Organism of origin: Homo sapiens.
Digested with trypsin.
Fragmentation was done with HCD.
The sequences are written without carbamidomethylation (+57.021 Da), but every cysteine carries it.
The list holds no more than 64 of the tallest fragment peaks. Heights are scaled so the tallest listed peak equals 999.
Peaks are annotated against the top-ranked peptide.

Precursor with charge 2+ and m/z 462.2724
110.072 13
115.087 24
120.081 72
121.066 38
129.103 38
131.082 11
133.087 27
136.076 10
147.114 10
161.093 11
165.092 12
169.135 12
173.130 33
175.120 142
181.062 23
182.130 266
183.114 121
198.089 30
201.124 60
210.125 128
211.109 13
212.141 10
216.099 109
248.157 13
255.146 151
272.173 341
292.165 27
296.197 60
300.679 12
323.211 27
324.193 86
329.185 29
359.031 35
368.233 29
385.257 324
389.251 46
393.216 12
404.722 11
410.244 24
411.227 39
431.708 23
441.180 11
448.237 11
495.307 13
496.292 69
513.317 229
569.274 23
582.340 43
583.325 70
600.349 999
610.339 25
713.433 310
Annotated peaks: int(IS-CO) 173.130, y_1 175.120, a_2 183.114, int(SQ-H2O) 198.089, int(IS) 201.124, b_2 211.109, int(SQ) 216.099, y_2-NH3 255.146, y_2 272.173, y_5-NH3²⁺ 292.165, a_3 296.197, y_5²⁺ 300.679, b_3 324.193, int(ISQ) 329.185, y_3-NH3 368.233, y_3 385.257, b_4-H2O 393.216, b_4 411.227, y_4-H2O 495.307, y_4-NH3 496.292, y_4 513.317, y_5-H2O 582.340, y_5-NH3 583.325, y_5 600.349, y_6 713.433
Proposed sequence: (-17.03)-QVISQLPR
Assignment confidence: confident, 99%
Modified residues: cyclisation to pyroglutamate on the N-terminus
Elemental formula: C41H70N12O12
Monoisotopic mass: 922.5236 Da
Cleavages seen: 6 of 7
Protein's organism: Homo sapiens
Precursor neutral mass: 922.530 Da
Residues whose order the peaks leave open: Q1-V2